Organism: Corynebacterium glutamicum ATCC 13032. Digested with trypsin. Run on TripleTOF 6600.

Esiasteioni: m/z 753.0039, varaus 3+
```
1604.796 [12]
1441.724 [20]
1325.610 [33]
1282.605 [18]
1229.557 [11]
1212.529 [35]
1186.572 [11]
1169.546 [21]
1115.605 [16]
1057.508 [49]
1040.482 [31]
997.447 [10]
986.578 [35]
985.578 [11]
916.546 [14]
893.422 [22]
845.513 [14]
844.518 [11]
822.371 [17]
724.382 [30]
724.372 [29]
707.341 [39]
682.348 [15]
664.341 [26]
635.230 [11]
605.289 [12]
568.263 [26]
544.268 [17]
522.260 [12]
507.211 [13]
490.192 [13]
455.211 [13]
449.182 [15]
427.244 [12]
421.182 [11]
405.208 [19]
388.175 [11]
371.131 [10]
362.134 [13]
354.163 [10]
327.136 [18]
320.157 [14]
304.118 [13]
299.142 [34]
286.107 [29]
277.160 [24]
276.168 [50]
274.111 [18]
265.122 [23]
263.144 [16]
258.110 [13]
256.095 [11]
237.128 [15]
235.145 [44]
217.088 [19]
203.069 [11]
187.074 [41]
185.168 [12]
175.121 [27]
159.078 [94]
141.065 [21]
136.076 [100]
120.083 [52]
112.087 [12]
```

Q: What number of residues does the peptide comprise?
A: Length: 19 residues.

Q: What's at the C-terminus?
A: R (arginine).

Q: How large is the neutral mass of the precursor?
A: The expression (m/z − 1.00728) × 3 evaluates to 2255.990 Da.

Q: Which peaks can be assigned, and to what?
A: y1 +R 175.12; y2 +T 276.17; y3 +E 405.21; y5 +YR 724.37; y8 +FAD 1057.51; y10 +GD 1229.56; y12 +VL 1441.72; y13 +Y 1604.80; b2 +DA 187.07; y5-NH3 707.34; y6-NH3 822.37; y7-NH3 893.42; y8-NH3 1040.48; y10-NH3 1212.53; y11-NH3 1325.61; b3-H2O 256.10; b6-H2O 635.23; a2 159.08; SD internal 203.07; TY internal 265.12; SDT-H2O internal 286.11; YY-CO internal 299.14; SDT internal 304.12; YY internal 327.14; imm(R-NH3) 112.09; imm(F) 120.08; imm(Y) 136.08

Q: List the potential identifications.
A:
1. DASDTYYVLGDFADYRETR, confident

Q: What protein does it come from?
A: Alpha-1,4 glucan phosphorylase (Cgl1308, Q8NQW4), residues 739 to 757.

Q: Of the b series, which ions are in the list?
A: b2.

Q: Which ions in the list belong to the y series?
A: y1, y2, y3, y5, y8, y10, y12 and y13.

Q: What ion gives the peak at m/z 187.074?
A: m/z 187.074 is b2: the first 2 residues (DA), charge 1+.